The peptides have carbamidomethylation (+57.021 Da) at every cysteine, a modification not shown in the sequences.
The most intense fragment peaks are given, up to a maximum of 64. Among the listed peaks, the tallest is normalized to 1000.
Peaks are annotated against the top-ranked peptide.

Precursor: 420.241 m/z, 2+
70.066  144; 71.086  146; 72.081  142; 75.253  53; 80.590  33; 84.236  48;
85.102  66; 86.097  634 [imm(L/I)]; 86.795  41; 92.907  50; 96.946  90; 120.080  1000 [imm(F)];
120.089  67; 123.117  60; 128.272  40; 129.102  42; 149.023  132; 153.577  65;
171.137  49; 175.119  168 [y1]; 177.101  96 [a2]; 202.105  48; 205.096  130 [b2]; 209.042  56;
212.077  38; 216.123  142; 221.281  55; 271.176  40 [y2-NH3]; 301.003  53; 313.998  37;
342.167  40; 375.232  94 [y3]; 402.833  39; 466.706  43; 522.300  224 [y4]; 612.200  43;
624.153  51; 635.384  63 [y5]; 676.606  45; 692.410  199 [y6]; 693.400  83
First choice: FGLFSIR
Estimated probability: 0.99
Next best: n/a
Mods: none | Elemental formula: C41H62N10O9 | Explained intensity: 56% | Bond coverage: 5 of 6 | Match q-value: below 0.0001 | Precursor neutral mass: 838.467 Da

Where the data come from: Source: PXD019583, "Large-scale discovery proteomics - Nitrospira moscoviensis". Organism of origin: Nitrospira moscoviensis. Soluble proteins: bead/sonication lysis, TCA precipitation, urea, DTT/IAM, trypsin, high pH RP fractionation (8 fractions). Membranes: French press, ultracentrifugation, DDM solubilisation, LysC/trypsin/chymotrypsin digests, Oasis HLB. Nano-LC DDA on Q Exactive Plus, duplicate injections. Recorded for this sample: run type: fraction series; strain: M-1; genome: NZ_CP011801.1; material: cells; medium: NOB mineral salts medium with nitrite; setting: membrane bioreactor, steady state; extract: soluble protein fraction, high pH reversed-phase fractionated; fraction: high pH fraction 8. Proteolytic enzyme: trypsin.